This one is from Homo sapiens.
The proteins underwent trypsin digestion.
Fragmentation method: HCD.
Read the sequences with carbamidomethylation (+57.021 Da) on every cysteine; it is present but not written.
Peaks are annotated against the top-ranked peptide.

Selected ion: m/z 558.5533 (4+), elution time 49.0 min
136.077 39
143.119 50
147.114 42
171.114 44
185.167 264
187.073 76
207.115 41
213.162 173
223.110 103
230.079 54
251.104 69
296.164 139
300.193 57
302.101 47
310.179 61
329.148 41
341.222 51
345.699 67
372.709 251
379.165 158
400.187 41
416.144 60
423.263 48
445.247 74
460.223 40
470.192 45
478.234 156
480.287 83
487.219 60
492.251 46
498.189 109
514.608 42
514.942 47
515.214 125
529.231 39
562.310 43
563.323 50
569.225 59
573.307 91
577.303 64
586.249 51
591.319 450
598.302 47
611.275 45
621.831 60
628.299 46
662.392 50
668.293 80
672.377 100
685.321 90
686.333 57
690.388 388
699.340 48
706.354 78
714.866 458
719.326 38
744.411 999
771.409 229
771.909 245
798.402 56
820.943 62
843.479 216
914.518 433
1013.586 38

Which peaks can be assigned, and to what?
{"147.114": "y1", "310.179": "y2", "423.263": "y3", "744.411": "y6", "372.709": "y6²⁺", "843.479": "y7", "914.518": "y8", "1013.586": "y9", "621.831": "y11²⁺", "714.866": "y13²⁺", "771.409": "y14²⁺", "514.608": "y14³⁺", "820.943": "y15²⁺", "213.162": "b2", "300.193": "b3", "591.319": "b5", "690.388": "b6", "706.354": "y13-NH3²⁺", "445.247": "b4-H2O", "573.307": "b5-H2O", "672.377": "b6-H2O", "185.167": "a2", "563.323": "a5", "662.392": "a6", "143.119": "int(IG-CO)", "171.114": "int(IG)", "187.073": "int(GE)", "223.110": "int(SY-CO)", "230.079": "int(DN)", "251.104": "int(SY)", "302.101": "int(GED)", "329.148": "int(DNV)", "341.222": "int(QVI)", "379.165": "int(SYQ)", "400.187": "int(DNVA)", "416.144": "int(GEDN)", "478.234": "int(VSYQ)", "598.302": "int(PSHLY)", "136.077": "Imm-Y", "514.942": "y14³⁺ iso1", "771.909": "y14²⁺ iso1"}

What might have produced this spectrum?
IVSYQVIGEDNVAVPSHLYK, probability 99%

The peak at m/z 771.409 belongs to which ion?
What appears at m/z 771.409 is y14²⁺, namely the last 14 residues (IGEDNVAVPSHLYK), charge 2+.